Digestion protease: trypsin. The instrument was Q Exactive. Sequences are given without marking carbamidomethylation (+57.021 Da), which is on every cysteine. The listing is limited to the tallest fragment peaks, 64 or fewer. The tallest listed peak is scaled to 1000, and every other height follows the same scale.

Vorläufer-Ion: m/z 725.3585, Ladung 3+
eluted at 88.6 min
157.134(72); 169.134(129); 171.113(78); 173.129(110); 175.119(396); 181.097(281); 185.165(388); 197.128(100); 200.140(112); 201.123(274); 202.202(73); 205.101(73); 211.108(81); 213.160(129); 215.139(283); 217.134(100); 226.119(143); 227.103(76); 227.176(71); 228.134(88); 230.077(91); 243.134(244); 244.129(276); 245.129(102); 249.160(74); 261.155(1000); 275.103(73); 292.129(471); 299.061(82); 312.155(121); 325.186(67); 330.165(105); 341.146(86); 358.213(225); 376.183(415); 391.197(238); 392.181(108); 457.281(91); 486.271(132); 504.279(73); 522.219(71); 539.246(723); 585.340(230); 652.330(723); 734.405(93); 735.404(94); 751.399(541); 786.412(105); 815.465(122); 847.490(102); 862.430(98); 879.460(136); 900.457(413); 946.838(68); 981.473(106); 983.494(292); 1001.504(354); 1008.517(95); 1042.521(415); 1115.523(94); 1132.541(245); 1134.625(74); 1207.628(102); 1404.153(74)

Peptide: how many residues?
Length: 19 residues.

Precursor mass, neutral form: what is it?
Take the m/z, subtract 1.00728, multiply what remains by 3, and you get 2173.054 Da.

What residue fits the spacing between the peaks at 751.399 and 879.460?
gap=128.061; residue=glutamine (Q); residue mass=128.059

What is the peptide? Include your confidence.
{"VPFLQSGGNTMYQVLYDNK": 0.99}

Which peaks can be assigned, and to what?
a2 169.134, internal VL-CO 185.165, b2 197.128, internal QV-CO 200.140, internal VL 213.160, internal PF-CO 217.134, internal QV 228.134, internal DN 230.077, y2-NH3 244.129, internal PF 245.129, y2 261.155, internal YQ 292.129, internal PFL 358.213, y3 376.183, internal YQV 391.197, internal LYD 392.181, b4 457.281, internal PFLQ 486.271, internal YQVL 504.279, y4-NH3 522.219, y4 539.246, b5 585.340, y5 652.330, y6 751.399, b8 786.412, y7-NH3 862.430, y7 879.460, b9 900.457, b10-H2O 983.494, b10 1001.504, y8 1042.521, b11-NH3 1115.523, b11 1132.541

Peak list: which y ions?
y2, y3, y4, y5, y6, y7 and y8.